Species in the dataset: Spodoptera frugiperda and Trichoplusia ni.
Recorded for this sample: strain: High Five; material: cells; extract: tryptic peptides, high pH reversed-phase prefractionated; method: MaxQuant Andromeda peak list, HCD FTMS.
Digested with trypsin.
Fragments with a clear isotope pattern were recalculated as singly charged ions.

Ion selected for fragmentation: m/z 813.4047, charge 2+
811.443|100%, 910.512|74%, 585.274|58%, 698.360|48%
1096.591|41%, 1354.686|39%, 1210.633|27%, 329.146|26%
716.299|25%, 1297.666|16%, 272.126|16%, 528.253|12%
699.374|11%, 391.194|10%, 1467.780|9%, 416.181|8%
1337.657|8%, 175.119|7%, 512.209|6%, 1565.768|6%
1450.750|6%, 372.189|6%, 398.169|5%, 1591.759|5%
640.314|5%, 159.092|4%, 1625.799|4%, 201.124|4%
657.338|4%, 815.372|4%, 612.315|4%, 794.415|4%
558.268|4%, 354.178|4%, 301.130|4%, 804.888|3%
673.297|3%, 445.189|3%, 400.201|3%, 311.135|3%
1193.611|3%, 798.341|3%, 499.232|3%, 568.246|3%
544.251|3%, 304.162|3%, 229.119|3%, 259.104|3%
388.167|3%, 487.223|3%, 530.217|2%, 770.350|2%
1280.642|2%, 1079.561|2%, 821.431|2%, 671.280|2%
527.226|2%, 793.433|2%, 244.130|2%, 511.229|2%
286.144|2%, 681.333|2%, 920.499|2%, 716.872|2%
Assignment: [Carbamyl]-DIGSNWVILGHSER
Chance of being right: 90%
Competing matches: none close
PTMs: carbamylation on the N-terminus
Monoisotopic mass: 1624.7958 Da
Error: -0.6 ppm
Share of listed intensity explained: 88%
Bond coverage: 13 of 13
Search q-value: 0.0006
Residues whose order the peaks leave open: none
Peak assignments: Imm-W 159.092 | y1 175.119 | a2 244.130 | internal GSN 259.104 | b2 272.126 | internal NW 301.130 | y2 304.162 | b3-H2O 311.135 | b3 329.146 | internal IGSN 372.189 | y3 391.194 | b4-H2O 398.169 | internal NWV 400.201 | b4 416.181 | y4-NH3 511.229 | b5-H2O 512.209 | y4 528.253 | b5 530.217 | y5-NH3 568.246 | y5 585.274 | y6-NH3 681.333 | y6 698.360 | b6 716.299 | y7-H2O 793.433 | y7-NH3 794.415 | b7-NH3 798.341 | precursor-NH3^2+ 804.888 | y7 811.443 | b7 815.372 | y8 910.512 | y9-NH3 1079.561 | y9 1096.591 | y10-NH3 1193.611 | y10 1210.633 | y11-NH3 1280.642 | y11 1297.666 | y12-NH3 1337.657 | y12 1354.686 | y13-NH3 1450.750 | y13 1467.780 | precursor 1625.799